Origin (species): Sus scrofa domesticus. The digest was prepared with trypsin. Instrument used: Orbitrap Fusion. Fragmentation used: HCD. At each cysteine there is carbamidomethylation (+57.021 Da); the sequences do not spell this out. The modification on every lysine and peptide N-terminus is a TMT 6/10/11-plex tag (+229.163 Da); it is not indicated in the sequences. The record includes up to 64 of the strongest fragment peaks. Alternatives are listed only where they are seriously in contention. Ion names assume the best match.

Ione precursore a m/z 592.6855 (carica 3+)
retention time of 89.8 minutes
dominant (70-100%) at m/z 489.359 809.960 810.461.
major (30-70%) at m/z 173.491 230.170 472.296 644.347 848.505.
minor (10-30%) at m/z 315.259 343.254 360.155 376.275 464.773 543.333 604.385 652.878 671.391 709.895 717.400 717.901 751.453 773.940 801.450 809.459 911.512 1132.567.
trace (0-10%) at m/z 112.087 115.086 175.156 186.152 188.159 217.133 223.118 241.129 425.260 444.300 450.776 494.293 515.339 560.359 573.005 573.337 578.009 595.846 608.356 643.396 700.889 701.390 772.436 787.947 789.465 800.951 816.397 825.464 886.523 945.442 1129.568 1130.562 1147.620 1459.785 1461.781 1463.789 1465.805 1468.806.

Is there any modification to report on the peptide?
No reportable modification.

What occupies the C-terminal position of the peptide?
Lysine, symbol K.

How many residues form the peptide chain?
A total of 11 residues.

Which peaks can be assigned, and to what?
376.275  y1 +K
489.359  y2 +L
604.385  y3 +D
751.453  y4 +F
848.505  y5 +P
652.878  y9^2
717.400  y10^2 +E
343.254  b1 +L
472.296  b2 +E
543.333  b3 +A
671.391  b4 +Q
772.436  b5 +T
464.773  b6^2 +R
644.347  b9^2 +PFD
700.889  b10^2 +L
494.293  y6-NH3^2
608.356  y8-H2O^2
911.512  b6-NH3
315.259  a1
444.300  a2
515.339  a3
643.396  a4
360.155  internal-PFD
112.087  imm. R-NH3
230.170  tag ion
701.390  b10^2+i
717.901  y10^2+i

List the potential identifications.
1. LEAQTRPFDLK, high

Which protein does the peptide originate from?
Myosin-7 (MYH7, P79293), residues 24 to 34 (shared; other genes: 16).

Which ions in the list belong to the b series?
b1, b2, b3, b4, b5, b6, b9 and b10.

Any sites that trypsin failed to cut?
No missed sites.